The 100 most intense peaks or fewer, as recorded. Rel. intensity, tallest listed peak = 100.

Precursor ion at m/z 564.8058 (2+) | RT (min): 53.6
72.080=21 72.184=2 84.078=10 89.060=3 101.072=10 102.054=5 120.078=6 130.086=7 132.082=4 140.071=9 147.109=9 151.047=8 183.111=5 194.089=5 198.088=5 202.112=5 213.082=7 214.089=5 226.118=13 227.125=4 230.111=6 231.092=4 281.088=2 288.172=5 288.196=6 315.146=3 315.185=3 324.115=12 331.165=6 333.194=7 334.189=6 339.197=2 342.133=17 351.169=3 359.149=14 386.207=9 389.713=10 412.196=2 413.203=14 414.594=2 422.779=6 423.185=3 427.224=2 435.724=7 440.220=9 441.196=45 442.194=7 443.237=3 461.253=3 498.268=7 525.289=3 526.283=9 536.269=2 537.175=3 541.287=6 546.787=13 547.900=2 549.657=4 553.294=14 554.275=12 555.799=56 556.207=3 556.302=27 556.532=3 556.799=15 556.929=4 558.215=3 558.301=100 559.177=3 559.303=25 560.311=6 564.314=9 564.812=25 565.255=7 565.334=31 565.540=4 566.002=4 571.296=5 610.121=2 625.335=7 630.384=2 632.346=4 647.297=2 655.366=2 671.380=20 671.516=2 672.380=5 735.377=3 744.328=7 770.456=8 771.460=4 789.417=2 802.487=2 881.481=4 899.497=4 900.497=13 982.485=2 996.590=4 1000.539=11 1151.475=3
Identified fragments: imm(V) 72.08; a1 101.07; imm(E) 102.05; y1-NH3 130.09; b2-NH3 213.08; int(PQ) 226.12; int(PQ)+i 227.13; b2 230.11; int(QW) 315.15; a3 331.17; y2 333.19; b3-NH3 342.13; b3 359.15; int(PQW) 412.20; b4-H2O 440.22; b4-NH3 441.20; y3-H2O 443.24; y3 461.25; y4-NH3 541.29; b5-H2O 553.29; b5-NH3 554.28; p-H2O^2 555.80; p-H2O^2+i 556.30; p-H2O^2+2i 556.80; y4 558.30; y4+i 559.30; y4+2i 560.31; b5 571.30; y5 671.38; y5+i 672.38; y6 770.46; y6+i 771.46; y7-H2O 881.48; y7 899.50; b8 982.49; y8 1000.54
Best match: QTEVIPQWK (99%)
Calculated monoisotopic mass: 1127.5975 Da
Mass error: -0.4 ppm
Cleavages seen: 8 of 8
Species: Haloferax mediterranei
Observed mass: 1127.597 Da

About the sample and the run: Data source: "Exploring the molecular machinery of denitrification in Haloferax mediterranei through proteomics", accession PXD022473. In terms of species, the sample is from Haloferax mediterranei ATCC 33500. Protease for the digest: trypsin. Spectra were acquired by CID fragmentation.